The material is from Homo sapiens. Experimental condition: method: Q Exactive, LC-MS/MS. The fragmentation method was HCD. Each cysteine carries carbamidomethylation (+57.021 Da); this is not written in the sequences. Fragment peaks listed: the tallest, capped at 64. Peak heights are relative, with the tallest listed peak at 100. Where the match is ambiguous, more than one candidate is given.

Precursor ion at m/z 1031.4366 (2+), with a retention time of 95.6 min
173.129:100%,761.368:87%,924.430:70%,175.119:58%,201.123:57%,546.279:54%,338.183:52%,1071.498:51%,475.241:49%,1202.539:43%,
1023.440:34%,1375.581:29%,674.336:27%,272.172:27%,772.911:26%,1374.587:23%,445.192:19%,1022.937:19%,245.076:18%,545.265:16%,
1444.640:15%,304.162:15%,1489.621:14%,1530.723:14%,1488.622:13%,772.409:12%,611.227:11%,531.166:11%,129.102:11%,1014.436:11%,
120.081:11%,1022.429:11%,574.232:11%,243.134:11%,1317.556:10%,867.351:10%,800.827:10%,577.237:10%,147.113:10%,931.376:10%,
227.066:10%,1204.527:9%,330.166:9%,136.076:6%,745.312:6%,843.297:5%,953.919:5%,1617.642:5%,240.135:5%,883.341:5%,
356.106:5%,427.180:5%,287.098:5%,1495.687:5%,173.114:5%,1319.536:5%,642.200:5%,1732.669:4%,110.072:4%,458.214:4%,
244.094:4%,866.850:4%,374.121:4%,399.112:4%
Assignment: SLEDENGDMFYSQAHYR
Assignment confidence: 0.99
Mods: none; Theoretical neutral mass: 2060.8534 Da; Matched intensity: 78%; Backbone bonds with an ion: 15 of 16; Measured neutral mass: 2060.859 Da
Peak annotations:
- 175.119: y1+
- 338.183: y2+
- 475.241: y3+
- 546.279: y4+
- 674.336: y5+
- 761.368: y6+
- 924.430: y7+
- 1071.498: y8+
- 1202.539: y9+
- 1317.556: y10+
- 1374.587: y11+
- 1488.622: y12+
- 866.850: y14++
- 931.376: y15++
- 201.123: b2+
- 330.166: b3+
- 445.192: b4+
- 574.232: b5+
- 458.214: y3-NH3+
- 800.827: y13-NH3++
- 427.180: b4-H2O+
- 843.297: b8-NH3+
- 173.129: a2+
- 1022.429: p-H2O++
- 227.066: int(ED-H2O)
- 243.134: int(LE)
- 244.094: int(EN)
- 245.076: int(ED)
- 287.098: int(NGD)
- 356.106: int(EDE-H2O)
- 374.121: int(EDE)
- 110.072: imm(H)
- 120.081: imm(F)
- 136.076: imm(Y)
- 1022.937: p-H2O++ M+1
- 1023.440: p-H2O++ M+2
- 1375.581: y11+ M+1
- 1489.621: y12+ M+1